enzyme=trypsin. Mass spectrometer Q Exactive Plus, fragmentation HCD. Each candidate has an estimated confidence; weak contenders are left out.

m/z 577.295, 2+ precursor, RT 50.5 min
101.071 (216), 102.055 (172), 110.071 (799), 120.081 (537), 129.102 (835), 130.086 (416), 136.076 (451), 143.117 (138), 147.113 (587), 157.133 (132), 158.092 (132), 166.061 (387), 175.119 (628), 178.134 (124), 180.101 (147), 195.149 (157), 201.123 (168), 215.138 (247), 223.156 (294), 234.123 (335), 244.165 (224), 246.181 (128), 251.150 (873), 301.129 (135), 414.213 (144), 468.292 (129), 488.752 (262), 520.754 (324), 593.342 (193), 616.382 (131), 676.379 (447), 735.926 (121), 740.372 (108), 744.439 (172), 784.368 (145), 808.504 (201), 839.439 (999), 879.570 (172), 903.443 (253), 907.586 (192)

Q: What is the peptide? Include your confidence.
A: LHYM[Oxidation]FSALR
Reliability: firm
Could also be: none

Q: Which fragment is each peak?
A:
y7-64	839.439
b2	251.150
imm. H	110.071
y1	175.119
imm. F	120.081
imm. Y	136.076
y6-64	676.379
y8^2+	520.754
a2	223.156
y8-64^2+	488.752
y7	903.443
y5	593.342
b3	414.213
y1-17	158.092
y6	740.372

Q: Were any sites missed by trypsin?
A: No missed sites.

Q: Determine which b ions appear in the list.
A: b2 and b3.